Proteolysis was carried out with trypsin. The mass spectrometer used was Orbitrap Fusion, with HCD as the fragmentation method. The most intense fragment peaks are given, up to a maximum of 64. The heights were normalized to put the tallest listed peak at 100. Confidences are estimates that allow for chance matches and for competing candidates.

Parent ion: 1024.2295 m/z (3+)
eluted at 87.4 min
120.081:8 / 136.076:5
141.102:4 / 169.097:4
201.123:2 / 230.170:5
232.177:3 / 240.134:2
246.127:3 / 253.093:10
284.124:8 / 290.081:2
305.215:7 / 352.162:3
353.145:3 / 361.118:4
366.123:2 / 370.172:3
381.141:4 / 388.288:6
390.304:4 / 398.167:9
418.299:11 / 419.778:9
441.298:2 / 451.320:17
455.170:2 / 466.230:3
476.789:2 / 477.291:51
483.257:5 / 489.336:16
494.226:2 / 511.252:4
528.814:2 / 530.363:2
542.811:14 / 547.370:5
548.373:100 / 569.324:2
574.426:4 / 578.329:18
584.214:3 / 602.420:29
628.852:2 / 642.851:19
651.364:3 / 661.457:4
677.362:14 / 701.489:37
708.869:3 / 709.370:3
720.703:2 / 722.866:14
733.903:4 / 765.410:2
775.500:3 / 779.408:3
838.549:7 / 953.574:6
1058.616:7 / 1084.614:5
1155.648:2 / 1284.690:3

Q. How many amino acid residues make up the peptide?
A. Number of residues: 23.

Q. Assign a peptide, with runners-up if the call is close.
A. {"[TMTpro]-LALVHDMAEC[Carbamidomethyl]IVGDIAPADNIPK[TMTpro]": "very high, 99%"}

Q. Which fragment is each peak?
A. {"y1": 451.32, "y2": 548.37, "y3": 661.46, "y4": 775.50, "y7": 1058.62, "b1": 418.30, "b2": 489.34, "b3": 602.42, "b4": 701.49, "b5": 838.55, "b5 2+": 419.78, "b6": 953.57, "b6 2+": 477.29, "b7": 1084.61, "b7 2+": 542.81, "b8": 1155.65, "b8 2+": 578.33, "b9": 1284.69, "b9 2+": 642.85, "b10 2+": 722.87, "b11 2+": 779.41, "y2-H2O": 530.36, "b8-H2O 2+": 569.32, "a1": 390.30, "a3": 574.43, "int AP-CO": 141.10, "int AP": 169.10, "int APA": 240.13, "int HD": 253.09, "int PAD": 284.12, "int EC[Carbamidomethyl]": 290.08, "int VHD": 352.16, "int AEC[Carbamidomethyl]": 361.12, "int PADN": 398.17, "int HDMA": 455.17, "int PADNI": 511.25, "tag ion": 305.22}

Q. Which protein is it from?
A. 5'-deoxynucleotidase HDDC2 (Hddc2, A0ABK0L4Q4), residues 68 to 90 (other genes whose proteins hold it: 1).

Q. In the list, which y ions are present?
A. y1, y2, y3, y4 and y7.

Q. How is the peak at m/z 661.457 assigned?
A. m/z 661.457: y3, the last 3 residues (IPK), charge 1+.